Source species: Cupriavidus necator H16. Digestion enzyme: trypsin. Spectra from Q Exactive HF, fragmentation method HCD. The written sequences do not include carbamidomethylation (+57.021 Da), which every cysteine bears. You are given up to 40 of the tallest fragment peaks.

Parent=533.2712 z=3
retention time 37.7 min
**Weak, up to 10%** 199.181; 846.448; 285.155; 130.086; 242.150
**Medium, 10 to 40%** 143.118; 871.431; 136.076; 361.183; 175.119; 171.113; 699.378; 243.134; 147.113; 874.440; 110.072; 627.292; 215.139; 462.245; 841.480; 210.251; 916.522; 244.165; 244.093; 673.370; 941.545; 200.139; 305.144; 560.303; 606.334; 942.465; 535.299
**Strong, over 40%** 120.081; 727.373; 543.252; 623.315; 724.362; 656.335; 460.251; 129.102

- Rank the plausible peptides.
  #1 REGAELAFTYVGER, probability 0.99

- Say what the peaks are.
  120.081 (imm(F)); 136.076 (imm(Y)); 175.119 (y1); 215.139 (int(EL-CO)); 243.134 (int(EL)); 361.183 (y3); 460.251 (y4); 543.252 (b5); 623.315 (y5); 656.335 (b6); 699.378 (a7); 724.362 (y6); 727.373 (b7); 846.448 (a8); 871.431 (y7); 874.440 (b8); 942.465 (y8)

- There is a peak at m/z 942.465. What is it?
  Peak at m/z 942.465, assigned y8: the last 8 residues (AFTYVGER), charge 1+.